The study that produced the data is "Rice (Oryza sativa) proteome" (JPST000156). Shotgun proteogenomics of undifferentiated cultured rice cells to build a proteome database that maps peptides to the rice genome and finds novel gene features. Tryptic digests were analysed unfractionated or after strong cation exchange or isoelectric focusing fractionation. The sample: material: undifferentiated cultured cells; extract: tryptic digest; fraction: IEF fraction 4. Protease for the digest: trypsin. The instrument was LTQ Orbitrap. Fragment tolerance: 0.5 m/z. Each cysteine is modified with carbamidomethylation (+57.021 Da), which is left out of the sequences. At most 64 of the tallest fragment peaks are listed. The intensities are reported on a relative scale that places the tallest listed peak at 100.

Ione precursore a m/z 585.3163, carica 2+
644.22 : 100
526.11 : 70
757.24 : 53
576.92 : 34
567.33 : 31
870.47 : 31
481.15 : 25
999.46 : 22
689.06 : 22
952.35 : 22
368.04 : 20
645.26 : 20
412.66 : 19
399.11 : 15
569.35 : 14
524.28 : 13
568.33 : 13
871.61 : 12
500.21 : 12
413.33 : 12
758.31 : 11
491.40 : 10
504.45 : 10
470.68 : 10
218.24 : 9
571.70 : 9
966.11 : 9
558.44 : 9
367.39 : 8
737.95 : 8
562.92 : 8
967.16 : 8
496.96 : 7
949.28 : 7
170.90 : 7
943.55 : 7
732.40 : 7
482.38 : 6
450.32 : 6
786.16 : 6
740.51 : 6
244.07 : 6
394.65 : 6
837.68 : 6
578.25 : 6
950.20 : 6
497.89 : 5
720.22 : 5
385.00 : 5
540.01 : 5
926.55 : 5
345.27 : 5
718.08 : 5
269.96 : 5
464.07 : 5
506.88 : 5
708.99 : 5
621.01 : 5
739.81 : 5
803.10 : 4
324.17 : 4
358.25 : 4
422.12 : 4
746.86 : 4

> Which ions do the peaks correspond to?
  481.15 y4
  644.22 y5 +Y
  757.24 y6 +I
  870.47 y7 +I
  999.46 y8 +E
  500.21 y8++
  170.90 b2 +GI
  413.33 b4 +EI
  526.11 b5 +I
  464.07 y4-NH3
  491.40 y8-H2O++
  949.28 b8-NH3
  645.26 y5 isotope
  758.31 y6 isotope
  871.61 y7 isotope

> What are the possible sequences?
GIEIIYNYGK (0.99)

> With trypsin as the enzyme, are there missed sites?
It has none.

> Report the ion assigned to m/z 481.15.
It is y4 at m/z 481.15: the last 4 residues (NYGK), charge 1+.

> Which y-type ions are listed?
y4, y5, y6, y7 and y8.

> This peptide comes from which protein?
NADH dehydrogenase [ubiquinone] 1 beta subcomplex subunit 9 (Os06g0714100, A0A0P0X117), residues 102 to 111.